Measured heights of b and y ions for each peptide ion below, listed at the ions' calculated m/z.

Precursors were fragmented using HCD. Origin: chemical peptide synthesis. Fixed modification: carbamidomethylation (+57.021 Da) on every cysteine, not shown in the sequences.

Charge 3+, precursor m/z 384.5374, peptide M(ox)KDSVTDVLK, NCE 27
575.340 100 = y5
474.292 59 = y4
260.197 41 = y2
478.197 37 = b4
359.265 33 = y3
147.113 26 = y1
577.265 15 = b5
288.174 14 = y5++
276.138 11 = b2
391.165 6 = b3
339.660 4 = b6++
239.602 3 = b4++
397.173 3 = b7++
502.785 2 = y9++
793.340 2 = b7
289.136 1 = b5++
674.408 1 = y6

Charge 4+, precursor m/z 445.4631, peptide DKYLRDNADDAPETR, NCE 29
502.262 100 = y4
251.635 96 = y4++
603.773 68 = b10++
276.167 42 = y2
405.209 42 = y3
546.259 34 = b9++
175.119 19 = y1
488.746 14 = b8++
244.129 9 = b2
453.227 9 = b7++
639.291 6 = b11++
407.193 5 = b3
573.299 4 = y5
287.153 2 = y5++
630.284 2 = y11++
676.378 2 = b5
791.405 2 = b6
520.277 1 = b4
1091.512 1 = b9
1206.539 1 = b10

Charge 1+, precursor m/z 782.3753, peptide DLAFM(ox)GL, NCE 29
336.159 100 = y3
483.227 64 = y4
594.259 48 = b5
300.155 37 = b3
447.224 29 = b4
554.264 25 = y5
651.281 14 = b6
229.118 8 = b2
667.348 2 = y6

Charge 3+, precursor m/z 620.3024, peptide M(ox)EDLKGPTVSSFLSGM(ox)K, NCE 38
438.202 100 = y4
392.112 68 = b3
551.286 62 = y5
872.418 47 = y8
351.170 43 = y3
147.113 36 = y1
277.085 35 = b2
698.354 31 = y6
294.148 27 = y2
505.196 27 = b4
785.386 24 = y7
690.313 14 = b6
888.413 14 = b8
971.487 8 = y9
1226.609 8 = y12
444.710 5 = b8++
494.244 5 = b9++
633.291 5 = b5
677.855 4 = y13++
486.247 3 = y9++
585.297 3 = y11++
987.482 3 = b9
1072.534 3 = y10
1161.546 3 = b11

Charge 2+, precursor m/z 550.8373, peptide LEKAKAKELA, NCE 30
506.314 100 = b9++
429.774 70 = y8++
858.541 35 = y8
730.446 34 = y7
449.771 26 = b8++
385.250 23 = b7++
243.134 21 = b2
659.409 21 = y6
898.536 21 = b8
494.295 20 = y9++
769.493 20 = b7
641.398 18 = b6
203.139 16 = y2
442.266 15 = b4
531.314 14 = y5
570.361 13 = b5

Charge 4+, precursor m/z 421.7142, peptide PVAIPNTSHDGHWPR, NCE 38
268.166 100 = b3
272.172 76 = y2
652.331 68 = y5
197.128 55 = b2
175.119 48 = y1
767.358 46 = y6
458.251 42 = y3
381.250 26 = b4
452.712 26 = y7++
904.417 14 = y7
459.246 11 = b9++
595.310 11 = y4
199.108 10 = y4+++
496.228 10 = y8++
991.449 8 = y8
546.752 6 = y9++
298.159 4 = y4++
478.302 4 = b5
603.774 4 = y10++
1092.497 4 = y9
1206.540 3 = y10
384.183 2 = y6++